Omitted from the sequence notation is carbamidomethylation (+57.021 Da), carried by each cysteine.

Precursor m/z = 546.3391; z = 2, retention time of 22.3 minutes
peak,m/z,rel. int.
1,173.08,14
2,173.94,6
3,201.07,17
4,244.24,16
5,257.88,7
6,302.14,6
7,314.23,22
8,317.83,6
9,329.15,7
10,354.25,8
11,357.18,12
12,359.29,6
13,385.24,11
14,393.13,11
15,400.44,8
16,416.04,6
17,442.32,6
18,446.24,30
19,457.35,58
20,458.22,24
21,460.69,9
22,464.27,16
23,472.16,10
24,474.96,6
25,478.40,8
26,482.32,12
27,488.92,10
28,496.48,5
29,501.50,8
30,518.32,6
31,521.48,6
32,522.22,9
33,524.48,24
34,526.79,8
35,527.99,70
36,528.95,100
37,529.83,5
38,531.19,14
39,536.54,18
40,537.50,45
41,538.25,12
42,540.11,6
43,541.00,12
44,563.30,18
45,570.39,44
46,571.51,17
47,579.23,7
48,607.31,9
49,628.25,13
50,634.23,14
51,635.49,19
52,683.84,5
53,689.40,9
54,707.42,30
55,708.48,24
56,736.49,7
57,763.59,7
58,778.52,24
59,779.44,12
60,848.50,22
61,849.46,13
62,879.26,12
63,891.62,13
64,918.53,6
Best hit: TVLAHLGRPK
Assignment confidence: 0.99
Mods: none | Formula: C49H86N16O12 | Monoisotopic mass: 1090.6611 Da | Error: +2.3 ppm | Intensity explained: 42% | Backbone bonds with an ion: 6 of 9 | Protein match: Phosphoglycerate kinase (pgk, U1F9C7) | Residues: 54-63 | Organism: Cutibacterium granulosum | Precursor neutral mass: 1090.664 Da
Peak assignments:
- 173.08: a2
- 201.07: b2
- 244.24: y2
- 314.23: b3
- 354.25: y6++
- 357.18: a4
- 385.24: b4
- 457.35: y4
- 458.22: y4 M+1
- 522.22: b5
- 537.50: prec-H2O++
- 570.39: y5
- 571.51: y5 M+1
- 635.49: b6
- 707.42: y6
- 778.52: y7
- 779.44: y7 M+1
- 848.50: b8
- 849.46: b8 M+1
- 891.62: y8

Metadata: The sample was obtained from Cutibacterium granulosum DSM 20700. The proteins underwent trypsin digestion. Instrument used: Orbitrap Fusion Lumos. Fragmentation used: CID. MS2 resolution: low (0.5 m/z tolerance).